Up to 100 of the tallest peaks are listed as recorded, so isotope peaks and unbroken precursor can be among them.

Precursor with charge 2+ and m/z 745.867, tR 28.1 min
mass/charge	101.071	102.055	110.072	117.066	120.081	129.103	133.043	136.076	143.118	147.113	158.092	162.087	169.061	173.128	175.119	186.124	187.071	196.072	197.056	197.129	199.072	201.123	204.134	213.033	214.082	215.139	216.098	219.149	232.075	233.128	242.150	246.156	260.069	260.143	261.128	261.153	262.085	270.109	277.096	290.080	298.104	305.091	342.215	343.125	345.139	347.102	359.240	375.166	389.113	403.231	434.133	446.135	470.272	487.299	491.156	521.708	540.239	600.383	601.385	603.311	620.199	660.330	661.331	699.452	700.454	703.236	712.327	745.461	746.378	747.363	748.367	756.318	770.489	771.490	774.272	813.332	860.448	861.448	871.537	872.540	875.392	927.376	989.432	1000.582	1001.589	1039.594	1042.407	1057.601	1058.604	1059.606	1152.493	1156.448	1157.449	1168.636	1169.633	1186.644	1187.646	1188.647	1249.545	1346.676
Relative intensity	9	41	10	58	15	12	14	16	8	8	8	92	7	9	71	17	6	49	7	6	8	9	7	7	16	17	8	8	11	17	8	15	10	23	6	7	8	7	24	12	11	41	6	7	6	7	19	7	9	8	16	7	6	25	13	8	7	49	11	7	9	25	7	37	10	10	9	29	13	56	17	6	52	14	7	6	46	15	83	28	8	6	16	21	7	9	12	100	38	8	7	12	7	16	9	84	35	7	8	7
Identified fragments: y1 175.119, y2 246.156, y3 359.240, y4 487.299, y5 600.383, y6 699.452, y7 770.489, y8 871.537, y9 1000.582, y10 1057.601, y11 1186.644, y12 1346.676, b2 305.091, b3 434.133, b4 491.156, b5 620.199, y1-NH3 158.092, y3-NH3 342.215, y4-NH3 470.272, y10-H2O 1039.594, y11-H2O 1168.636, b6-H2O 703.236, b7-H2O 774.272, a1 117.066, a2 277.096, internal EG-H2O 169.061, internal EG 187.071, internal LQ 242.150, internal C[Carbamidomethyl]E-CO 262.085, internal C[Carbamidomethyl]E 290.080, internal C[Carbamidomethyl]EG 347.102, immonium Q 101.071, immonium E 102.055, immonium C(cam) 133.043, y5 iso1 601.385, y6 iso1 700.454, y7 iso1 771.490, y8 iso1 872.540, y9 iso1 1001.589, y10 iso1 1058.604, y10 iso2 1059.606, y11-H2O iso1 1169.633, y11 iso1 1187.646, y11 iso2 1188.647
Proposed sequence: [Carbamidomethyl]-SC[Carbamidomethyl]EGETAVLQLAR (0.85)
Modifications: carbamidomethylation on the N-terminus and carbamidomethylation on C2
Calculated monoisotopic mass: 1489.7195 Da
Order not fixed by the main ion series: none

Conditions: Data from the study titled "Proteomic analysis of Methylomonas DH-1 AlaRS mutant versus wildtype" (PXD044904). The origin of the sample is Methylomonas sp. Sample conditions: strain: DH-1; material: cells; medium: nitrate mineral salts medium with 20% methane. The digest was prepared with trypsin. Instrument used: Q Exactive Plus. Fragmentation used: HCD.